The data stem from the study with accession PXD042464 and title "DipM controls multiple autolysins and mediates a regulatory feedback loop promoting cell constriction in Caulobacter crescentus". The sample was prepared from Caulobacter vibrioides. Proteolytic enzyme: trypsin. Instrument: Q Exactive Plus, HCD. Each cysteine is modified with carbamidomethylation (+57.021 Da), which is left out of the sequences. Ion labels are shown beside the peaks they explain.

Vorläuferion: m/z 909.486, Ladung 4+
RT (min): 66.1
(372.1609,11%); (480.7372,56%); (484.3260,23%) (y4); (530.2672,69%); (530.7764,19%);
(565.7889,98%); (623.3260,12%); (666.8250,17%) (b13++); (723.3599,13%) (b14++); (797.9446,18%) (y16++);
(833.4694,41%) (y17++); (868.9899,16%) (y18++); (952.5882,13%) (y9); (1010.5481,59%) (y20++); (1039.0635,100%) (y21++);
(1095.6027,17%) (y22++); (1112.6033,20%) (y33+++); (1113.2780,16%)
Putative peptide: SDPPGFPHQQAVALLGPWAAAAAGDKEGAIVQPVLR (confidence 0.90)
Elemental formula: C165H256N46O47; Bond coverage: 10 of 35; Organism: Caulobacter vibrioides; Observed mass: 3633.915 Da; Residues whose order the peaks leave open: S1-P3, P4-A13, P17-W18, A21-E27, G28-Q32, P33-R36